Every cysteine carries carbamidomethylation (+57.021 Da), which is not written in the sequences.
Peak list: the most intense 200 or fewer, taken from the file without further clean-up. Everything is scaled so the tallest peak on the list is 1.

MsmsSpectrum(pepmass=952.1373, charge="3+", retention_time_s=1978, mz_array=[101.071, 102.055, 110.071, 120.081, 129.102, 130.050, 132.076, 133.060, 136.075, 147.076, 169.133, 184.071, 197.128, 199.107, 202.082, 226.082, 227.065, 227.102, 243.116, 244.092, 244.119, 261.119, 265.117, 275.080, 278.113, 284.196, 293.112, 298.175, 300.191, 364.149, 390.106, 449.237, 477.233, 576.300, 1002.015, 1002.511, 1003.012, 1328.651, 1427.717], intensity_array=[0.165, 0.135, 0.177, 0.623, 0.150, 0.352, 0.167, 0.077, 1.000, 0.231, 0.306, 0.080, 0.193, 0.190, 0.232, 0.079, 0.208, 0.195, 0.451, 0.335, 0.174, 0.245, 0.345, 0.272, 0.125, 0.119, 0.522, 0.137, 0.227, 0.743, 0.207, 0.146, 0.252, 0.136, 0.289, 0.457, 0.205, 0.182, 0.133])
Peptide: YEALVVTHESTIRFLQDIYNSNNQ
Confidence in the match: 90%
Modified residues: none | Chemical formula: C126H192N34O42 | Calculated monoisotopic mass: 2853.3933 Da | Precursor mass error: -1.1 ppm | Explained intensity: 70% | Cleavages seen: 7 of 23 | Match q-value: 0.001 | From protein: Fibrinogen gamma chain (FGG, F6W2Y1) | Location: 122-145 | Measured neutral mass: 2853.390 Da | Termini: one end was not made by the enzyme | Order taken from the database: Y1-E2, V6-D17, I18-N22
Matched peaks:
mz,ion
101.071,immonium Q
102.055,immonium E
110.071,immonium H
120.081,immonium F
130.050,y1-NH3+
136.075,immonium Y
147.076,y1+
184.071,int NS-H2O
202.082,int NS
244.092,y2-NH3+
261.119,y2+
265.117,a2+
278.113,int YN
284.196,int ALV
293.112,b2+
300.191,int VVT
364.149,b3+
449.237,a4+
477.233,b4+
576.300,b5+
1002.015,b17++
1002.511,b17++ isotope
1003.012,b17++ 2nd isotope

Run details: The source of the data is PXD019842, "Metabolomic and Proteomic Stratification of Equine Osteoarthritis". The sample analysed here came from Equus caballus. Protease for the digest: trypsin. The instrument was Q Exactive.